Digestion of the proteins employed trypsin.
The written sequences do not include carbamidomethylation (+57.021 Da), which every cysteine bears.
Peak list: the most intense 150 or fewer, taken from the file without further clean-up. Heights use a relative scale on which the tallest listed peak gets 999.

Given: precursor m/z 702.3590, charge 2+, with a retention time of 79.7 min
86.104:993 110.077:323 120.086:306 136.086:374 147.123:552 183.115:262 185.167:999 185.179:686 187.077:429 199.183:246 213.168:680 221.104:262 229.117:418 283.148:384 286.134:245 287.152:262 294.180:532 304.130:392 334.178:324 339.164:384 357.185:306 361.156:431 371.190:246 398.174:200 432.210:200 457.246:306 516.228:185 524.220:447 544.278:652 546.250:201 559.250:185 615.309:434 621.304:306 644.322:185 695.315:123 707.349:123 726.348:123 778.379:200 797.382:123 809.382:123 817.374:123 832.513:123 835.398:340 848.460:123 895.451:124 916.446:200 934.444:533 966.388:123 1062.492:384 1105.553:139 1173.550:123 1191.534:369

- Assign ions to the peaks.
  {"294.180": "y2+", "457.246": "y3+", "544.278": "y4+", "615.309": "y5+", "778.379": "y6+", "835.398": "y7+", "934.444": "y8+", "1062.492": "y10+", "1191.534": "y11+", "213.168": "b2+", "817.374": "y7-H2O+", "916.446": "y8-H2O+", "1173.550": "y11-H2O+", "185.167": "a2+", "398.174": "internal-SYF"}

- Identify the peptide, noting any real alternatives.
  IVEGAVGYASYFK
Assignment confidence: 99%

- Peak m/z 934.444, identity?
  The peak at m/z 934.444 comes from y8+, that is, the last 8 residues (VGYASYFK), charge 1+.

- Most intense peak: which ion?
  m/z 185.167 is assigned as a2+, that is, the first 2 residues (IV), charge 1+, minus CO.

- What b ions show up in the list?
  b2.

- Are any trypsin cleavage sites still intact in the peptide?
  There are none.